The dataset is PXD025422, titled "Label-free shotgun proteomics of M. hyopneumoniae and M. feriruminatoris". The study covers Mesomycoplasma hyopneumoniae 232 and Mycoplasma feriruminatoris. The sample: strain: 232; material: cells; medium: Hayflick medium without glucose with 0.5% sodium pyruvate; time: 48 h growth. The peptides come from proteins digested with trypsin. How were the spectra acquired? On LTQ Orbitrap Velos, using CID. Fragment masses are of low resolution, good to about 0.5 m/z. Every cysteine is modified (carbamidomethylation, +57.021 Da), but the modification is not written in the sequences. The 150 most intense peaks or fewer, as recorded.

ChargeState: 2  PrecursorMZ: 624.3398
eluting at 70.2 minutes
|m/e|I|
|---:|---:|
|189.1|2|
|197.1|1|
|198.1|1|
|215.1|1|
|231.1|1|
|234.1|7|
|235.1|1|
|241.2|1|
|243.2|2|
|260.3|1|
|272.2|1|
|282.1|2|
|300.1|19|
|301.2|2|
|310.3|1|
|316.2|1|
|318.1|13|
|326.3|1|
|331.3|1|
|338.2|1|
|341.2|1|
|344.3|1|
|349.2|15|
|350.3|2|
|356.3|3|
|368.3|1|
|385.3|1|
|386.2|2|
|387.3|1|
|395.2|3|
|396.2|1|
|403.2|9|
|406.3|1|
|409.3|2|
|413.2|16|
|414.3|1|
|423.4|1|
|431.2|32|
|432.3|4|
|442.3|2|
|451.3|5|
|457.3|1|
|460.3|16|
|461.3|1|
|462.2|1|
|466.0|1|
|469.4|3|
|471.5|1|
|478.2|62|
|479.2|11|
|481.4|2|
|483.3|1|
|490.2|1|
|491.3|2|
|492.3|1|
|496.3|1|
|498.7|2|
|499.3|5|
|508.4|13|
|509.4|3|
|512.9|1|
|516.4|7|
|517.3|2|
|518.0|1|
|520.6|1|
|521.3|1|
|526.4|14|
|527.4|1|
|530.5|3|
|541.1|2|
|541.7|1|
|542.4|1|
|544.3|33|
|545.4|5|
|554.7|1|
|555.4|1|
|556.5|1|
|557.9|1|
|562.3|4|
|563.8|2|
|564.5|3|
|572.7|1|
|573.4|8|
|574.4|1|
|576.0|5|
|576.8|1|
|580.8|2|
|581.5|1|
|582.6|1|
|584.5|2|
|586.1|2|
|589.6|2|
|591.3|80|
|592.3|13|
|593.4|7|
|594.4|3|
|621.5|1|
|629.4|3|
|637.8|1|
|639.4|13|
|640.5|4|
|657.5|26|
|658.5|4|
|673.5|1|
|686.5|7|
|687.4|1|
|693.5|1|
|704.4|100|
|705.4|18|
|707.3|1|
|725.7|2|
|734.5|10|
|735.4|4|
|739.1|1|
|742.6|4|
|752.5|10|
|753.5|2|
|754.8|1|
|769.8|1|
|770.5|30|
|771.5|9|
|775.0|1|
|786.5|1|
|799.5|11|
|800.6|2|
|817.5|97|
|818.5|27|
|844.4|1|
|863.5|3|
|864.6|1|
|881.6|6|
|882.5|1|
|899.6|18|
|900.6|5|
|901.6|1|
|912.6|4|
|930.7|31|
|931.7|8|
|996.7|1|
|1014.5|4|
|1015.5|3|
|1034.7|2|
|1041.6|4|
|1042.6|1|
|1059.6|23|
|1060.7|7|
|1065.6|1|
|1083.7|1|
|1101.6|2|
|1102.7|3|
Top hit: STEIILLEDSK
Match confidence: 99%
Mass error: -0.5 ppm
Share of listed intensity explained: 83%
Bond coverage: 9 of 10
From protein: P110 membrane protein (p110, Q600G1)
Species: Mesomycoplasma hyopneumoniae
Stretches of unproven order: S1-T2
Peaks accounted for:
234.1  y2
349.2  y3
478.2  y4
591.3  y5
704.4  y6
817.5  y7
930.7  y8
1059.6  y9
189.1  b2
318.1  b3
431.2  b4
544.3  b5
657.5  b6
770.5  b7
899.6  b8
1014.5  b9
1101.6  b10
460.3  y4-H2O
573.4  y5-H2O
686.5  y6-H2O
799.5  y7-H2O
912.6  y8-H2O
1041.6  y9-H2O
300.1  b3-H2O
413.2  b4-H2O
526.4  b5-H2O
639.4  b6-H2O
752.5  b7-H2O
881.6  b8-H2O
403.2  a4
516.4  a5
629.4  a6
350.3  y3+i
414.3  b4-H2O+i
432.3  b4+i
461.3  y4-H2O+i
479.2  y4+i
527.4  b5-H2O+i
545.4  b5+i
574.4  y5-H2O+i
592.3  y5+i
640.5  b6-H2O+i
658.5  b6+i
705.4  y6+i
753.5  b7-H2O+i
771.5  b7+i
800.6  y7-H2O+i
818.5  y7+i
882.5  b8-H2O+i
900.6  b8+i
931.7  y8+i
1015.5  b9+i
1060.7  y9+i